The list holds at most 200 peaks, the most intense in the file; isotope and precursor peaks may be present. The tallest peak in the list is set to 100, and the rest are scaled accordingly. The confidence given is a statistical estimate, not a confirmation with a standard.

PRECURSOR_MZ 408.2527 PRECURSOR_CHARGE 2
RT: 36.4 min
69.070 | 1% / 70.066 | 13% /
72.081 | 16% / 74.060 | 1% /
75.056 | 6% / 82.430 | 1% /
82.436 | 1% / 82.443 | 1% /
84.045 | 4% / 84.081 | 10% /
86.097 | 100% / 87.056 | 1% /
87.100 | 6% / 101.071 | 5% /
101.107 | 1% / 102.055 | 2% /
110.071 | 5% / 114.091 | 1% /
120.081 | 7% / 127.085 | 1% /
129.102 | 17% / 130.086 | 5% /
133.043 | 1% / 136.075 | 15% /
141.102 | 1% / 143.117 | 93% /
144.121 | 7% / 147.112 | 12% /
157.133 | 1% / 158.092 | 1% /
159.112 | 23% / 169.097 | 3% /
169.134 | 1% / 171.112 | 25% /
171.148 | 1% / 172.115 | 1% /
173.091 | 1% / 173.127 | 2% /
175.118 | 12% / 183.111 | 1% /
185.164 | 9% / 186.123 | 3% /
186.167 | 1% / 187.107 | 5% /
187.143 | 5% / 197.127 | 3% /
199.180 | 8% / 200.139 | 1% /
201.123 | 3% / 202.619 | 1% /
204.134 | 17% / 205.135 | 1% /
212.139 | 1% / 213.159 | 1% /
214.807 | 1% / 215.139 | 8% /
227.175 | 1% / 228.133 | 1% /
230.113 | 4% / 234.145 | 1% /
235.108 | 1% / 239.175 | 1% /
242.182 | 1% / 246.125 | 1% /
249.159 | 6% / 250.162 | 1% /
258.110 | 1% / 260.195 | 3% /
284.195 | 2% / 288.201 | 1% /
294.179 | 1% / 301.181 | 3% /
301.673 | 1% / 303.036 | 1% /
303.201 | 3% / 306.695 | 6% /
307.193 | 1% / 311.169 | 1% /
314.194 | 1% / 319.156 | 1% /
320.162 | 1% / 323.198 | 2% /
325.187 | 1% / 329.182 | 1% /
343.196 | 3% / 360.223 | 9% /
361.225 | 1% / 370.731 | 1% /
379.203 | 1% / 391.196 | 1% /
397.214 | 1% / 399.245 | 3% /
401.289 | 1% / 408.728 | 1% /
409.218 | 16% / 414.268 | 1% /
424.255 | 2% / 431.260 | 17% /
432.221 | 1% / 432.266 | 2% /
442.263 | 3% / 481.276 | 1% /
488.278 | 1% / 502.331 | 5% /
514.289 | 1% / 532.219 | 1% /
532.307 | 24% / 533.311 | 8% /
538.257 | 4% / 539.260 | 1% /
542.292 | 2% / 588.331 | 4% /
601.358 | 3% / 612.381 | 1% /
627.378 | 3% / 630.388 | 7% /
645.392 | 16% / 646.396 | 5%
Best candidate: GILTAGVGK
P(correct): 99%
Other candidates: n/a
Error: -0.5 ppm
Intensity explained: 68%
Species: Nasonia vitripennis
Residues whose order the peaks leave open: G1-I2
Interpreted peaks: immonium V at 72.081 | immonium T at 74.060 | immonium K-NH3 at 84.081 | immonium L/I at 86.097 | immonium L/I M+1 at 87.100 | immonium K at 101.107 | y1-H2O at 129.102 | y1-NH3 at 130.086 | a2 at 143.117 | a2 M+1 at 144.121 | y1 at 147.112 | b2 at 171.112 | b2 M+1 at 172.115 | internal TA at 173.091 | y2-H2O at 186.123 | y2-NH3 at 187.107 | internal LT-CO at 187.143 | internal LT-H2O at 197.127 | internal IL-CO at 199.180 | y2 at 204.134 | y2 M+1 at 205.135 | internal LT at 215.139 | internal IL at 227.175 | internal AGV at 228.133 | internal TAG at 230.113 | b3 at 284.195 | y3 at 303.201 | y7-H2O++ at 314.194 | y7++ at 323.198 | internal TAGV at 329.182 | y4-NH3 at 343.196 | y4 at 360.223 | y4 M+1 at 361.225 | y8-H2O++ at 370.731 | precursor-H2O++ at 399.245 | y5 at 431.260 | y5 M+1 at 432.266 | y6 at 532.307 | y6 M+1 at 533.311 | y7-H2O at 627.378 | y7 at 645.392 | y7 M+1 at 646.396

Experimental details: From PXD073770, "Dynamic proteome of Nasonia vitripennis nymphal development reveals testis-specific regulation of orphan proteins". Sampled organism(s): Nasonia vitripennis. Proteolytic enzyme: trypsin. Measurements were performed with Q Exactive HF as the instrument.